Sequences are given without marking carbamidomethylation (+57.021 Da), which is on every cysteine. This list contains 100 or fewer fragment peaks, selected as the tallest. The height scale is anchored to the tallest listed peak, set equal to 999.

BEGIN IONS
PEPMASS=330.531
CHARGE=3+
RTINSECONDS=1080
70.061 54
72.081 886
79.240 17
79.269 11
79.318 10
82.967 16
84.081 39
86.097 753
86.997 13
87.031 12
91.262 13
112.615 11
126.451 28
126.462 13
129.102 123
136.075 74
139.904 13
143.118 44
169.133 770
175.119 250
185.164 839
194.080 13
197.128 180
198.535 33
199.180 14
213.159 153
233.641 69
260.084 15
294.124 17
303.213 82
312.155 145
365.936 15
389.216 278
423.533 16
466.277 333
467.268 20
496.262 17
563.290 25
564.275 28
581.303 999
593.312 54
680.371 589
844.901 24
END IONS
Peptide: VLPVDYKR
Assignment confidence: 99%
Close rivals: -
Intensity explained: 91%
Cleavages seen: 6 of 7
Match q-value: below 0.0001
From protein: Glutamate synthase [NADH] (SMACR_02431, A0A8S8ZNE8)
Protein's organism: Sordaria macrospora
Measured neutral mass: 988.571 Da
Marked peaks: {"175.119": "y1", "303.213": "y2", "466.277": "y3", "233.641": "y3++", "581.303": "y4", "680.371": "y5", "389.216": "y6++", "213.159": "b2", "563.290": "y4-H2O", "564.275": "y4-NH3", "185.164": "a2", "169.133": "internal-PV-CO", "197.128": "internal-PV", "312.155": "internal-PVD", "72.081": "immonium V", "84.081": "immonium K-NH3", "86.097": "immonium L/I", "136.075": "immonium Y"}

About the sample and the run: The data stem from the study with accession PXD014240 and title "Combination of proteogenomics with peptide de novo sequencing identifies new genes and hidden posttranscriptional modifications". Derived from Sordaria macrospora. The sample: strain: R19027 (wild type); genotype: wild type; genome: PRJNA391581; material: mycelium; time: 7 days; medium: BMM liquid medium; method: trypsin digestion, pH 8. Digest: trypsin.